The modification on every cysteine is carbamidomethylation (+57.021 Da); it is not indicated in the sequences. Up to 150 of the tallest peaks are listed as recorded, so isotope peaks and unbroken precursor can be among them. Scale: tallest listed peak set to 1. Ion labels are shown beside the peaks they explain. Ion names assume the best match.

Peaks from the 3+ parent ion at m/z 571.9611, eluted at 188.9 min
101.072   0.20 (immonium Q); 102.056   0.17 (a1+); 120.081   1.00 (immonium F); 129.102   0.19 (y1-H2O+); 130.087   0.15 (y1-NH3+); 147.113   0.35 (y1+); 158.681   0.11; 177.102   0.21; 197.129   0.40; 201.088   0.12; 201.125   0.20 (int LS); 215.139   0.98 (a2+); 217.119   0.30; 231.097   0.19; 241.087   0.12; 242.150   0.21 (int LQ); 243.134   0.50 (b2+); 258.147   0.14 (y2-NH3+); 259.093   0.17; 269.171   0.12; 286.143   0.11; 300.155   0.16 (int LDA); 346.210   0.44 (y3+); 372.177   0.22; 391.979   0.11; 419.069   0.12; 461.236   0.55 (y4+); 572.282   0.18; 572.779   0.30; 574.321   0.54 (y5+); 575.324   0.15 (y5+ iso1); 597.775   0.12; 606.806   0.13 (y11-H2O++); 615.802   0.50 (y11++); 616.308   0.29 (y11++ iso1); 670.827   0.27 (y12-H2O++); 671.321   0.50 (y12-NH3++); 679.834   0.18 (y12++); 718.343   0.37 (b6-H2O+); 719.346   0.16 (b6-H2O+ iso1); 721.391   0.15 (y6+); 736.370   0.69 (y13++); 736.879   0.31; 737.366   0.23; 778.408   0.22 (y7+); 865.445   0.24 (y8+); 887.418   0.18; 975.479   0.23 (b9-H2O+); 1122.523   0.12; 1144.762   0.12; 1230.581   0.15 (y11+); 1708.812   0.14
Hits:
  ELLQTELSGFLDAQK plus a sodium ion in place of a proton (+21.982 Da), site not determined, 90%

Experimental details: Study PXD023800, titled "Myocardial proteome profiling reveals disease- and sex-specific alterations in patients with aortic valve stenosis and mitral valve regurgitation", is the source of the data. Origin (species): Homo sapiens. Left ventricular myocardial biopsies from patients with aortic valve stenosis, mitral valve regurgitation and healthy donor hearts were profiled by label-free proteomics to find disease- and sex-specific protein changes. Individual samples were measured on an Orbitrap Fusion, and a pooled reference peptide mix from all groups was measured on a Q Exactive HF-X. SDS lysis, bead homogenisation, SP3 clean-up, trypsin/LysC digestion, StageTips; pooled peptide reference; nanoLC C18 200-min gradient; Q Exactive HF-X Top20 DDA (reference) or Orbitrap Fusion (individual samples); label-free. Sample details: run type: pooled QC; method: Q Exactive HF-X, label-free data-dependent acquisition, unfractionated. Protein cleavage by trypsin. Spectra were acquired by HCD fragmentation.